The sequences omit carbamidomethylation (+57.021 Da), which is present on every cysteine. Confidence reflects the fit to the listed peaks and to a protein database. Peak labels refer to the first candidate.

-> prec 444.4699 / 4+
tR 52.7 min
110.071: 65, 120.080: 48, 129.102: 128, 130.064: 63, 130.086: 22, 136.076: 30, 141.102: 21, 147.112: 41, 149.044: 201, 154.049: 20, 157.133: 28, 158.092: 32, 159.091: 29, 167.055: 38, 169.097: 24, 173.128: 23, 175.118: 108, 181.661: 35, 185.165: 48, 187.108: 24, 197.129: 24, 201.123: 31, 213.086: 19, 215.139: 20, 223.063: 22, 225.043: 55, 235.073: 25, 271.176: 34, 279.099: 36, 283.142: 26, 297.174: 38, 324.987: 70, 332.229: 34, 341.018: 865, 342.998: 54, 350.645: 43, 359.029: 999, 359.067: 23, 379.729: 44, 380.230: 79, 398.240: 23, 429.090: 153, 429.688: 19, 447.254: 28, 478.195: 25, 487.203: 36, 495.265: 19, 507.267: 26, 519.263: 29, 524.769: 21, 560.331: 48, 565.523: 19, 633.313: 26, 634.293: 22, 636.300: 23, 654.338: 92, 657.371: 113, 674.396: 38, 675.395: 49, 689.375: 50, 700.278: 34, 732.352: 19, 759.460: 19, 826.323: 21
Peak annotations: {"y1-H2O": 129.102, "immonium H": 110.071, "y6": 689.375, "y5": 560.331, "b6²⁺": 350.645, "y1": 147.112, "y8³⁺": 297.174, "b8²⁺": 487.203, "y3": 332.229, "b6": 700.278, "immonium W": 159.091, "y4": 447.254, "b8-H2O²⁺": 478.195, "y1-NH3": 130.086, "y13-H2O²⁺": 732.352}
Candidates, best first:
1. RHM[Oxidation]GSDWSIEIDGKK (0.90)
Modifications: oxidation on M3
Elemental formula: C75H119N23O25S
Mass error: +2.1 ppm
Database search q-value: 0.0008
Source protein: Chaperone protein DnaK (dnaK, P9WMJ9)
Order not shown by the fragments: R1-D6, G13-K14

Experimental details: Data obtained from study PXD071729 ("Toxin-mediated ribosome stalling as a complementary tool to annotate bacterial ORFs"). The material is from Mycobacterium tuberculosis H37Rv. Enzymatic digestion was performed using trypsin. The mass spectrometer used for acquisition was Orbitrap Eclipse.